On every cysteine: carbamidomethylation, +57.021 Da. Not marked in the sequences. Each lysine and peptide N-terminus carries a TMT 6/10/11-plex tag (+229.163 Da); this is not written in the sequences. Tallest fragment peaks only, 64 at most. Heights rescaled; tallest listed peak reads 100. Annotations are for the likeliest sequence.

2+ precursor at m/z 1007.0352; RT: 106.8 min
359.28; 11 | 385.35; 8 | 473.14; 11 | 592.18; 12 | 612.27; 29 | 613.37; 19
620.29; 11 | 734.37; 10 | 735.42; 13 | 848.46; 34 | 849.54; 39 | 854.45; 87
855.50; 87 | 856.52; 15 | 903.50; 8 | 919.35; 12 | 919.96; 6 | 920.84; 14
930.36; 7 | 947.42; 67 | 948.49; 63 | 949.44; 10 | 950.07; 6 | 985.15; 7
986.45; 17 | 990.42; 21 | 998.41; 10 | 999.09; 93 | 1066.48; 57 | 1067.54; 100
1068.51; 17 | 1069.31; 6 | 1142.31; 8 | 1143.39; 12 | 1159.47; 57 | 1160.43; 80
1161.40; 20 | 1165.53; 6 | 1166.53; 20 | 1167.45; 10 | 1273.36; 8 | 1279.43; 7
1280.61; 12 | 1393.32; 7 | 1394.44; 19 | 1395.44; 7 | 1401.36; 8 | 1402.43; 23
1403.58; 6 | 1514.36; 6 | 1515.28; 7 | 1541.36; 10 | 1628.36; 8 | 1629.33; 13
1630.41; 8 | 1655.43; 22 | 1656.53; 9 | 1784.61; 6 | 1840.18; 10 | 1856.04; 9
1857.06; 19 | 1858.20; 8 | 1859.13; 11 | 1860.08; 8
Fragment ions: 385.35 (y3+ +PIR); 612.27 (y5+ +LN); 854.45 (y7+ +LE); 1066.48 (y9+ +PD); 1165.53 (y10+ +V); 359.28 (b1+ +E); 473.14 (b2+ +N); 620.29 (b3+ +F); 734.37 (b4+ +N); 848.46 (b5+ +N); 947.42 (b6+ +V); 1159.47 (b8+ +PD); 930.36 (b6-NH3+); 592.18 (a3+); 919.35 (a6+)
Hits:
- ENFNNVPDLELNPIR [99%]
Modifications: only the fixed ones | Molecular formula: C86[13C]4H142N23[15N]O28 | Matched intensity: 31% | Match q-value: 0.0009 | Residues whose order the peaks leave open: P7-D8, L9-E10, L11-N12, P13-R15

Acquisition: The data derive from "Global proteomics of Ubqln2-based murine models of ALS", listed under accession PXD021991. The study's record names Homo sapiens and Mus musculus. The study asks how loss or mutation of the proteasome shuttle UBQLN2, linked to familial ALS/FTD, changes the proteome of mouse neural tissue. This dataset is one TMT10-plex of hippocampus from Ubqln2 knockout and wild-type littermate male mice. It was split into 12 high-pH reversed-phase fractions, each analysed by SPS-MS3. Recorded for this sample: material: hippocampus; tmt channels: Ubqln2 knockout and wild type littermates mixed; method: TMT10-plex SPS-MS3, Orbitrap Fusion; fraction: 1. Digestion protease: trypsin. The method of fragmentation was CID. MS2 resolution: low (0.5 m/z tolerance).